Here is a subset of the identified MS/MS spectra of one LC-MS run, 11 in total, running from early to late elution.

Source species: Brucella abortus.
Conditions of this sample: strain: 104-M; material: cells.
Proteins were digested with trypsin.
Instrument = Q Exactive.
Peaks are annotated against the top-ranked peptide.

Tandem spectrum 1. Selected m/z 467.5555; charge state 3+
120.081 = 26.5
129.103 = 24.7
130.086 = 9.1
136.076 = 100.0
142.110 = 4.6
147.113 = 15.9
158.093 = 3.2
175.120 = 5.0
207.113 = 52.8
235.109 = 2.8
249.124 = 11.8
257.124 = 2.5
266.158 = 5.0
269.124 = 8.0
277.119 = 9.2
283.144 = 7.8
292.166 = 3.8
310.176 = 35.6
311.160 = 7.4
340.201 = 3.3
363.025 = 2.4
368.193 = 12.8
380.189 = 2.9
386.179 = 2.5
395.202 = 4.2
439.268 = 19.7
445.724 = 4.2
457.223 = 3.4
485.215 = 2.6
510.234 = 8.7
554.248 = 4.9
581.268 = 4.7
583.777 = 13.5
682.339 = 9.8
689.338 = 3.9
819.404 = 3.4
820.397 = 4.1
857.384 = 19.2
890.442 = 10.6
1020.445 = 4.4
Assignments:
147.113: y1
310.176: y2
554.248: y4
682.339: y5
819.404: y6
890.442: y7
445.724: y7^2+
583.777: y9^2+
235.109: b2
129.103: y1-H2O
130.086: y1-NH3
292.166: y2-H2O
207.113: a2
249.124: int FE-CO
277.119: int FE
395.202: int HKE
485.215: int FEAH
510.234: int HKED
120.081: immonium F
136.076: immonium Y
Suggested sequence: AYFEAHKEDYK (very high)

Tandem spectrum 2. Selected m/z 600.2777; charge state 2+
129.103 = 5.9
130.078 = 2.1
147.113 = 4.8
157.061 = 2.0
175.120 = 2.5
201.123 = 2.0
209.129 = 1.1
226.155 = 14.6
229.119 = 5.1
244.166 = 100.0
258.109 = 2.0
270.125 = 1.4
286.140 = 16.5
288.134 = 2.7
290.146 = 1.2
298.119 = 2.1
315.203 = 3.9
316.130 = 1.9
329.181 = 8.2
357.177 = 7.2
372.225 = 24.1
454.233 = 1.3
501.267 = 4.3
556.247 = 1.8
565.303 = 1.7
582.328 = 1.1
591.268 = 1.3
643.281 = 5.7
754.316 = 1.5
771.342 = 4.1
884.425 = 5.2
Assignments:
175.120: y1
290.146: y2
556.247: y4
643.281: y5
771.342: y6
884.425: y7
316.130: b2
754.316: y6-NH3
298.119: b2-H2O
288.134: a2
591.268: precursor-H2O^2+
Suggested sequence: EWLQSHEDR (high)

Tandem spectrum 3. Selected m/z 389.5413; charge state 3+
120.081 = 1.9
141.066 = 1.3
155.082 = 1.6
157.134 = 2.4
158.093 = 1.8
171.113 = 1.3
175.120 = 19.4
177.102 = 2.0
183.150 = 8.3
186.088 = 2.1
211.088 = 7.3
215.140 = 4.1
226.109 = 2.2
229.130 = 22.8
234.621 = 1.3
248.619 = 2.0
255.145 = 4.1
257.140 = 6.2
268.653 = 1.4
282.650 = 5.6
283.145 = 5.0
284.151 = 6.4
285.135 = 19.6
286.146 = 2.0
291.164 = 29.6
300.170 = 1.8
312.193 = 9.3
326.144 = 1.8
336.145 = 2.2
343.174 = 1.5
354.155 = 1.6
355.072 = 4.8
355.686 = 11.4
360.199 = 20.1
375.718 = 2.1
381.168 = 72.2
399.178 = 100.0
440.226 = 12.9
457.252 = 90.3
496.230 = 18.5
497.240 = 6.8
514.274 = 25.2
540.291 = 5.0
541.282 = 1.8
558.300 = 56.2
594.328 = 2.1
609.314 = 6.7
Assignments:
175.120: y1
360.199: y3
457.252: y4
229.130: y4^2+
558.300: y5
285.135: b2
399.178: b3
496.230: b4
248.619: b4^2+
609.314: b5
355.686: b6^2+
158.093: y1-NH3
343.174: y3-NH3
440.226: y4-NH3
540.291: y5-H2O
375.718: y7-H2O^2+
381.168: b3-H2O
257.140: a2
155.082: int PG
186.088: int GQ
215.140: int IT
312.193: int PIT
594.328: int PITPGQ
120.081: immonium F
Suggested sequence: HFNPITPGQR (very high)

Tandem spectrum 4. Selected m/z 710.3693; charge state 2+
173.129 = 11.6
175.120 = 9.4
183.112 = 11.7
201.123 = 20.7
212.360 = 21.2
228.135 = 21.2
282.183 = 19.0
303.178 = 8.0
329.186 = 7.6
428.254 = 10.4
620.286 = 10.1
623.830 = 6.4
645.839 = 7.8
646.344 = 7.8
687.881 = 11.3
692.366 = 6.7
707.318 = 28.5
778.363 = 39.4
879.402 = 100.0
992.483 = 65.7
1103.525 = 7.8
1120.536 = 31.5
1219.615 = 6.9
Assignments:
175.120: y1
303.178: y2
620.286: y5
707.318: y6
778.363: y7
879.402: y8
992.483: y9
1120.536: y10
1219.615: y11
201.123: b2
428.254: b4
1103.525: y10-NH3
183.112: b2-H2O
282.183: b3-H2O
173.129: a2
228.135: int VQ
329.186: int TVQ
Suggested sequence: VTVQLTASGMEQR (very high)

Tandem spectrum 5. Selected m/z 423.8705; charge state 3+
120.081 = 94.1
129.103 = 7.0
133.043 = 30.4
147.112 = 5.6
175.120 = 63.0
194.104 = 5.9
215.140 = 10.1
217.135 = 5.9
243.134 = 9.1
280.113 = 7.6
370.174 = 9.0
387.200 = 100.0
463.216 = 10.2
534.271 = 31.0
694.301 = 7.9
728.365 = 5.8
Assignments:
175.120: y1
387.200: y3
194.104: y3^2+
534.271: y4
694.301: y5
243.134: b2
463.216: b4
370.174: y3-NH3
215.140: a2
120.081: immonium F
133.043: immonium C(cam)
Suggested sequence: LEYGIC(cam)FPDR (very high)

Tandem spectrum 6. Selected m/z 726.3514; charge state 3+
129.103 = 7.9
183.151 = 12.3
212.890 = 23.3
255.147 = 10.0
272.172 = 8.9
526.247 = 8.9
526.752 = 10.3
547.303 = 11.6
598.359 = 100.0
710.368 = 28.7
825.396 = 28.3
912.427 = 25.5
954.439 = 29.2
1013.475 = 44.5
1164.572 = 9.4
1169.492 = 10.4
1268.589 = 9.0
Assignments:
272.172: y2
547.303: y4
710.368: y5
912.427: y7
1013.475: y8
825.396: b8
954.439: b9
526.247: b10^2+
1164.572: b11
255.147: y2-NH3
526.752: b10^2+ isotope
Suggested sequence: LEMLHGGSEPITSDYFQPR (high)

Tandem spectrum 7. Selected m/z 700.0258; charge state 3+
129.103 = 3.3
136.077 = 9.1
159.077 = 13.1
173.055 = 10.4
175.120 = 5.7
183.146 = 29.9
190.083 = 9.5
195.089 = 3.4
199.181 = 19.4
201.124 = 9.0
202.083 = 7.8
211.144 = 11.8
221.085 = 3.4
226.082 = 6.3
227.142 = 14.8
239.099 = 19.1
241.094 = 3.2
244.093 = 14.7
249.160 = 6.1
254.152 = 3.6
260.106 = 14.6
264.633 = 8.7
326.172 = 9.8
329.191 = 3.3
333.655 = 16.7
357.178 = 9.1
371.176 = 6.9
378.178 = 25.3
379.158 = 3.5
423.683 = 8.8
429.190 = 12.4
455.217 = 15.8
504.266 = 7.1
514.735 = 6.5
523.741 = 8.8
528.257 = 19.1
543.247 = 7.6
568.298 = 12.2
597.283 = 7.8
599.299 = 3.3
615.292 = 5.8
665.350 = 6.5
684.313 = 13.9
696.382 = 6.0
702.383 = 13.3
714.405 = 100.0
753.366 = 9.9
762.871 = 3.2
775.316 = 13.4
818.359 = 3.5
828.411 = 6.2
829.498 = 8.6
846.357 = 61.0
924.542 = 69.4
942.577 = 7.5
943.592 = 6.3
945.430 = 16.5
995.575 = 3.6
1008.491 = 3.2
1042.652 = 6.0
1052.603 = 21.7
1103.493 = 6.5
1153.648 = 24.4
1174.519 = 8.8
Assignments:
504.266: y4
714.405: y6
924.542: y8
995.575: y9
1052.603: y10
1153.648: y11
195.089: b2
429.190: b4
528.257: b5
264.633: b5^2+
615.292: b6
775.316: b7
846.357: b8
423.683: b8^2+
945.430: b9
523.741: b10^2+
1103.493: b11
1174.519: b12
129.103: y1-H2O
597.283: b6-H2O
379.158: b7-H2O^2+
514.735: b10-H2O^2+
543.247: b11-H2O^2+
818.359: a8
159.077: int TG
201.124: int VT
211.144: int PI
326.172: int PLD
455.217: int PLDE
568.298: int PLDEL
665.350: int PIPLDE
Suggested sequence: HGSFVSC(cam)AVTGAPIPLDELK (very high)

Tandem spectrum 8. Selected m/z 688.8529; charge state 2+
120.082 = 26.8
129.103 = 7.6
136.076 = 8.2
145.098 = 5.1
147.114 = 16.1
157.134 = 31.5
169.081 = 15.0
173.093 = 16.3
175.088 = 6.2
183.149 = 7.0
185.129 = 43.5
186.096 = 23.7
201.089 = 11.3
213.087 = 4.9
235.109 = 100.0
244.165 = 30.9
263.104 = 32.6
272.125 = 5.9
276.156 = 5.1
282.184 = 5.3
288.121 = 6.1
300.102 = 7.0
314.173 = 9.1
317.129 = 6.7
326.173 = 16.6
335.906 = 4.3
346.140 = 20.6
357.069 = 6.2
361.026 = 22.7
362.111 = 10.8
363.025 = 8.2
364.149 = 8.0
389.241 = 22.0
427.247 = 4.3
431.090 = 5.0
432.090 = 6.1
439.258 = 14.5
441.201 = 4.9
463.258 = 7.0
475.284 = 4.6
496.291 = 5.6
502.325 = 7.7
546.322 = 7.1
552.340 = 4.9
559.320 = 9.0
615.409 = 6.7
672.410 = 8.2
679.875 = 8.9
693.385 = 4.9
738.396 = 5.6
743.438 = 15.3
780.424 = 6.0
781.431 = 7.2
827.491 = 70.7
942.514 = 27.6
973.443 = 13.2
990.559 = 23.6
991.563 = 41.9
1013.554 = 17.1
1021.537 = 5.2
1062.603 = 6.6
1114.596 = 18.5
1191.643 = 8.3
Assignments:
147.114: y1
276.156: y2
389.241: y3
502.325: y4
615.409: y5
827.491: y7
942.514: y8
1013.554: y9
1114.596: y10
263.104: b2
364.149: b3
129.103: y1-H2O
346.140: b3-H2O
235.109: a2
145.098: int TA-CO
173.093: int TA
213.087: int DP
288.121: int TAD
326.173: int PDL
439.258: int PDLI
441.201: int DPDL
552.340: int PDLIL
120.082: immonium F
Suggested sequence: DFTADPDLILEK (very high)

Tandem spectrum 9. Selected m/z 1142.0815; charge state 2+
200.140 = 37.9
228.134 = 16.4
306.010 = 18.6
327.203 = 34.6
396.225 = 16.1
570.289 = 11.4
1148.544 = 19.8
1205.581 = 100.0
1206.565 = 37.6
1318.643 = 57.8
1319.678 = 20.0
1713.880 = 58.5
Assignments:
1148.544: y10
1205.581: y11
1318.643: y12
1713.880: y16
228.134: b2
327.203: b3
570.289: b5
200.140: a2
396.225: int PANI
Suggested sequence: NLVNEPANILGPVEFAEEAEK (high)

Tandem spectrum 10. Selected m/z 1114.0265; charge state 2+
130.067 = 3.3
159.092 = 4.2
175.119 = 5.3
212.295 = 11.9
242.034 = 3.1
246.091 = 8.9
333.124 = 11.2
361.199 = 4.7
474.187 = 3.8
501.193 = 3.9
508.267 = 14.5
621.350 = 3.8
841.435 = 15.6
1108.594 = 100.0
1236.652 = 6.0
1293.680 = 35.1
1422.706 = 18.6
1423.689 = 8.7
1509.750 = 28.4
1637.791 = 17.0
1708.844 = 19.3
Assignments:
175.119: y1
361.199: y2
508.267: y3
621.350: y4
841.435: y6
1108.594: y9
1236.652: y10
1293.680: y11
1422.706: y12
1509.750: y13
1708.844: y15
246.091: b2
333.124: b3
501.193: b4-H2O
159.092: immonium W
Suggested sequence: MNSWAQSEGQPGLGYIFWR (very high)

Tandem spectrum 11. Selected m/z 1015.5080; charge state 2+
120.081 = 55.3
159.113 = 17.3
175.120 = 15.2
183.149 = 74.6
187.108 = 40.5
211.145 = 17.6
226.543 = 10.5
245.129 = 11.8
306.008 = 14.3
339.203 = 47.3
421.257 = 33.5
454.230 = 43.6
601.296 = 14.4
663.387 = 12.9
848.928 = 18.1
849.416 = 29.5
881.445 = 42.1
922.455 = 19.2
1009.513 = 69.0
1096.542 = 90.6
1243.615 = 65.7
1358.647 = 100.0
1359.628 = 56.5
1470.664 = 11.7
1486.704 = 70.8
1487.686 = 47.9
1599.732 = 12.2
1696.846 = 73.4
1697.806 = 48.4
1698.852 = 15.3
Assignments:
175.120: y1
421.257: y3
663.387: y5
881.445: y7
1009.513: y9
1096.542: y10
1243.615: y11
1358.647: y12
1486.704: y13
1696.846: y15
848.928: y15^2+
922.455: y16^2+
187.108: b2
159.113: a2
183.149: int PI-CO
211.145: int PI
245.129: int FP
339.203: int PIQ
454.230: int PIQD
601.296: int PIQDF
120.081: immonium F
Suggested sequence: SVFPIQDFSGASMLEFVR (very high)